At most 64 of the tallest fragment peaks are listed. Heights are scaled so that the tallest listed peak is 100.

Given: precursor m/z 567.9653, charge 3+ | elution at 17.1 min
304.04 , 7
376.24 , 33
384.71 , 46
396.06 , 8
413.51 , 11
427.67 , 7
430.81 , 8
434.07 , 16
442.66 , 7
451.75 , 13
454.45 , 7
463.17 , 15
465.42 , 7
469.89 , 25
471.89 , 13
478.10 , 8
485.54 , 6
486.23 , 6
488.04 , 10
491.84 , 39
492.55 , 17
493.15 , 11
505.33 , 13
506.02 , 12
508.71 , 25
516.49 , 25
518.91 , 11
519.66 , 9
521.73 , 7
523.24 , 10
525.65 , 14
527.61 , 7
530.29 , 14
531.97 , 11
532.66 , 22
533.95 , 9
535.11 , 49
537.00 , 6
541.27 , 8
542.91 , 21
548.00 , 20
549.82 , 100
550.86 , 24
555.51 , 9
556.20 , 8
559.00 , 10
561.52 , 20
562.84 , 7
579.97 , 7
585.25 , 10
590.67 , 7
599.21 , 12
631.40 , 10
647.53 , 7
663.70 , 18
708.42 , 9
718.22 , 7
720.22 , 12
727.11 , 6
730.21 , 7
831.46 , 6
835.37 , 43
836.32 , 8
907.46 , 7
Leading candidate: [+229.1629]-GSQEHVDSQEK[+229.1629] 0.99
Elemental formula: C65[13C]8H118N18[15N]2O26
Mass error: +0.3 ppm
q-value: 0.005
Neutral mass: 1700.874 Da
Order not fixed by the main ion series: S2-E4
Ion assignments:
376.24 → y1
384.71 → b5++
434.07 → b6++
491.84 → b7++
505.33 → y2
535.11 → b8++
599.21 → b9++
631.40 → b4
663.70 → b10++
708.42 → y10++
720.22 → y4
835.37 → y5
836.32 → y5 M+1

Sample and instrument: The origin of the sample is Homo sapiens. Conditions of this sample: strain: SH-SY5Y; material: cell lysate; extract: streptavidin enrichment of probe-labelled proteins. Digestion: trypsin. The peptide ions were fragmented by CID; the mass spectrometer was Orbitrap Fusion Lumos. Expect fragment mass errors of up to 0.5 m/z.